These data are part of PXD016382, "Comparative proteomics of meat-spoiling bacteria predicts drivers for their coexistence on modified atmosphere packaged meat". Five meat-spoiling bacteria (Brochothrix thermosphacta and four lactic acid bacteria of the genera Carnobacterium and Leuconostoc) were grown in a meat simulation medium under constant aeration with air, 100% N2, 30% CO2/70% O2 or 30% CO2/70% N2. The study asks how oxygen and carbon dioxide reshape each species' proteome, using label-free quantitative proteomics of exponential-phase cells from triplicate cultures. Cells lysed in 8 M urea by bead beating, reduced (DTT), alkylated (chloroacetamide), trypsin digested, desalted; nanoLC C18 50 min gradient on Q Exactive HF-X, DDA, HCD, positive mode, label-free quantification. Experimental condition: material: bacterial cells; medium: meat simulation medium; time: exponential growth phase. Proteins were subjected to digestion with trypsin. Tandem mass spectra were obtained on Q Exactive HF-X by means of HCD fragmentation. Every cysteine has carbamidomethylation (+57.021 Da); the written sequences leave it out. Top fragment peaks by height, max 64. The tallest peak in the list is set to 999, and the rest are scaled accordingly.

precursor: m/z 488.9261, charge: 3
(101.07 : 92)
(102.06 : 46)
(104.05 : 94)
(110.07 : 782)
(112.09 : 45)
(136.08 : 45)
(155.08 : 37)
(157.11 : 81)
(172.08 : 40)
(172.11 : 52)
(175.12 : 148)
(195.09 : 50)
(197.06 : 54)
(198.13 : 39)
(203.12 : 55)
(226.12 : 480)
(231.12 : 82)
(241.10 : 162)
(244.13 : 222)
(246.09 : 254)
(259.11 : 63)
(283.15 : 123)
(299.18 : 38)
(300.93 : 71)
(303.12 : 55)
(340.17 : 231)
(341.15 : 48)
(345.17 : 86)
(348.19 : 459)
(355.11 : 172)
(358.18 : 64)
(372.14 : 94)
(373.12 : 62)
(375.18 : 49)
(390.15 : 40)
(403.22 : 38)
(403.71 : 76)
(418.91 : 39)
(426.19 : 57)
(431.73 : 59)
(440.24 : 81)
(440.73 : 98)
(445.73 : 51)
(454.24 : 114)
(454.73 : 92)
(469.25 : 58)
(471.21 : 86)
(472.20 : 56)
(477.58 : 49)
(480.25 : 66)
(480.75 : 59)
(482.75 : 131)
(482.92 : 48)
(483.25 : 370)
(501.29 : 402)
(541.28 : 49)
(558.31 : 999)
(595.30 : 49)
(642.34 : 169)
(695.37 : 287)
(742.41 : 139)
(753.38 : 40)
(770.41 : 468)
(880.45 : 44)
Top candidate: RPYAPGQHGPTQR, probability 99%
Modified residues: none; Cleavages seen: 6 of 12; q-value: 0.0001; Source protein: Small ribosomal subunit protein uS4 (rpsD, A0A1D2KMZ7); Residues the ladder does not order: R1-P5, P10-Q12
Peak labels: 101.07 -> imm(Q), 110.07 -> imm(H), 112.09 -> imm(R-17), 136.08 -> imm(Y), 155.08 -> internal-PG, 157.11 -> y1-18, 175.12 -> y1, 195.09 -> internal-HG, 226.12 -> internal-APG, 283.15 -> internal-PGQ, 348.19 -> y6^2+, 403.22 -> y7-18^2+, 440.73 -> y8^2+, 445.73 -> b8-17^2+, 454.24 -> b8^2+, 480.25 -> y9-18^2+, 480.75 -> y9-17^2+, 482.75 -> b9^2+, 482.92 -> precursor-18^3+, 483.25 -> precursor-17^3+, 501.29 -> y4, 541.28 -> y5-17, 558.31 -> y5, 642.34 -> b6, 695.37 -> y6, 742.41 -> a7, 753.38 -> b7-17, 770.41 -> b7, 880.45 -> y8